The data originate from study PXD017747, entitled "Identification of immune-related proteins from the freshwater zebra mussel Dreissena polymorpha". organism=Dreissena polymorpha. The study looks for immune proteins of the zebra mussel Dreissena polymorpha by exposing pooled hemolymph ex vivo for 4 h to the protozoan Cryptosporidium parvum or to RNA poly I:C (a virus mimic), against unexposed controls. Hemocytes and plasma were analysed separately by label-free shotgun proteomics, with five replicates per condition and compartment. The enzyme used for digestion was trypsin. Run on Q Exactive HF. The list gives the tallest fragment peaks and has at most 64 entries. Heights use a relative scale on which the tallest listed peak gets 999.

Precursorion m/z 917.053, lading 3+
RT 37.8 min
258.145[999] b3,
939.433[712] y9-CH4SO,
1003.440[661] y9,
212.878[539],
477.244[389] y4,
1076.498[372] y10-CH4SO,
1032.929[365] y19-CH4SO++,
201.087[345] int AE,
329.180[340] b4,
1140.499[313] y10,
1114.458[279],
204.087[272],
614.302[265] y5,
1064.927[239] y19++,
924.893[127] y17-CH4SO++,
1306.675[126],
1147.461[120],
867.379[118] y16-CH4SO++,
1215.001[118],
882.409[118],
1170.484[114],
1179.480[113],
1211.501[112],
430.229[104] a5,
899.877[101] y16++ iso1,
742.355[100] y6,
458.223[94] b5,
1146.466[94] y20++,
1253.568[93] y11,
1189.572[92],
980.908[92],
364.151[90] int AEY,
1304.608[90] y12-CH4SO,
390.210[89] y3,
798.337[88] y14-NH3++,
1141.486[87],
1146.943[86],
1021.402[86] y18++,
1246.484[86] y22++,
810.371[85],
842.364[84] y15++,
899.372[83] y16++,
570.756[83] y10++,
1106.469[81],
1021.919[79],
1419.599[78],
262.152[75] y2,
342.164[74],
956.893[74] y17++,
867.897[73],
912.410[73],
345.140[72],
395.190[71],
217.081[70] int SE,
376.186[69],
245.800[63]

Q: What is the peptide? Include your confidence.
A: SGIAEYSEDNAEDDLHGGM(ox)QHSQSR, probability 99%

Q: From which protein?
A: Uncharacterized protein (DPMN_117771, A0A9D4JPL9), residues 605 to 629.

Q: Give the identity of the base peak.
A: It is b3 at m/z 258.145: the first 3 residues (SGI), charge 1+.

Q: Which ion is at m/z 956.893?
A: The signal at m/z 956.893 corresponds to y17++, namely the last 17 residues (DNAEDDLHGGMQHSQSR), charge 2+.